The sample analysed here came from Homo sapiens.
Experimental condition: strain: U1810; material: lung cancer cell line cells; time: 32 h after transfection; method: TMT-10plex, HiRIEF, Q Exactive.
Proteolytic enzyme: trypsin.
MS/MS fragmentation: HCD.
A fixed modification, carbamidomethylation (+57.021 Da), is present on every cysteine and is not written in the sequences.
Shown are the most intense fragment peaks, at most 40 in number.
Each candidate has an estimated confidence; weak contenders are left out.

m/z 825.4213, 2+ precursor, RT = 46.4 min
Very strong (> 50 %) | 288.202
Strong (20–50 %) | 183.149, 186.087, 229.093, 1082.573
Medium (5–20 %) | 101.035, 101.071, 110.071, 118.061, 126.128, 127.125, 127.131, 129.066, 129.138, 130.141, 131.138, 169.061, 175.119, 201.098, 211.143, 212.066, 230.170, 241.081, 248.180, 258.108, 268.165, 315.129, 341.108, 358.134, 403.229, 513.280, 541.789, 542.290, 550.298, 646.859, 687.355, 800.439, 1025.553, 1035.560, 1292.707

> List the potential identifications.
[+43.0058]-GQEPLGPGALHFDLR
Estimated probability: 99%

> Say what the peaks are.
| m/z | ion |
|---|---|
| 288.202 | y2 |
| 229.093 | b2 |
| 183.149 | PL-CO internal |
| 1082.573 | y10 |
| 175.119 | y1 |
| 1025.553 | y9 |
| 358.134 | b3 |
| 687.355 | y5 |
| 268.165 | PLG internal |
| 1292.707 | y12 |
| 101.035 | b1 |
| 101.071 | immonium Q |
| 211.143 | PL internal |
| 800.439 | y6 |
| 542.290 | y10(2+)+i |
| 646.859 | y12(2+) |
| 550.298 | y4 |
| 258.108 | QE internal |
| 513.280 | y9(2+) |
| 541.789 | y10(2+) |
| 110.071 | immonium H |
| 201.098 | a2 |
| 212.066 | b2-NH3 |
| 129.066 | GA internal |
| 403.229 | y3 |
| 341.108 | b3-NH3 |

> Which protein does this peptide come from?
Ribosome quality control complex subunit TCF25 (TCF25, Q9BQ70), residues 15 to 29.

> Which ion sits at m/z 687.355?
m/z 687.355 = y5; the last 5 residues (HFDLR), charge 1+.